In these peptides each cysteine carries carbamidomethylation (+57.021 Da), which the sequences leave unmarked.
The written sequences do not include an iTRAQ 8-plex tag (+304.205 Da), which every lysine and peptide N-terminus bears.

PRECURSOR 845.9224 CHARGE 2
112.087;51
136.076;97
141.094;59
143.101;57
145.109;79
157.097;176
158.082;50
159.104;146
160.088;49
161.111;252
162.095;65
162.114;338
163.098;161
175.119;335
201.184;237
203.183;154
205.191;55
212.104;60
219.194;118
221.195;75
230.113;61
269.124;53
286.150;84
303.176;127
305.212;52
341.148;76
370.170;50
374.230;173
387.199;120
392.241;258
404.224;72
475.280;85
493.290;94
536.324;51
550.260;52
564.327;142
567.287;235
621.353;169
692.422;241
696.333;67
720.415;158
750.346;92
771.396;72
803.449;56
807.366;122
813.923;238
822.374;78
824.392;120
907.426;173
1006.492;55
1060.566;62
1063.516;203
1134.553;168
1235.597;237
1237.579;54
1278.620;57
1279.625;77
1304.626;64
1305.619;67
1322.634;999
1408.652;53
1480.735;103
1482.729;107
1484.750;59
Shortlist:
  STAGVM(ox)QEYTQR (very high, 99%)
Modifications: oxidation on M6 | Bonds covered: 11 of 11 | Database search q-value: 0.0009 | Source protein: Proteasome alpha-type subunits domain-containing protein (PHATRDRAFT_49897, B7GC84) | Protein's organism: Phaeodactylum tricornutum | Precursor neutral mass: 1689.830 Da | Order not fixed by the main ion series: none
Ions assigned: imm R-NH3 = 112.087, imm Y = 136.076, y1 = 175.119, int. TAG-H2O = 212.104, int. TAG = 230.113, y2-NH3 = 286.150, y2 = 303.176, whole tag = 305.212, y3-NH3 = 387.199, b1 = 392.241, y3 = 404.224, b2-H2O = 475.280, b2 = 493.290, a3 = 536.324, y4-NH3 = 550.260, b3 = 564.327, y4 = 567.287, b4 = 621.353, a5 = 692.422, y5 = 696.333, b5 = 720.415, b6-CH4SO = 803.449, y6-NH3 = 807.366, precursor-CH4SO^2+ = 813.923, y6 = 824.392, y7-CH4SO = 907.426, y8-CH4SO = 1006.492, y9-CH4SO = 1063.516, y10-CH4SO = 1134.553, y11-CH4SO = 1235.597

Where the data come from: organism=Phaeodactylum tricornutum. Sample details: material: cells. Digestion: trypsin. Acquisition instrument: LTQ Orbitrap Velos.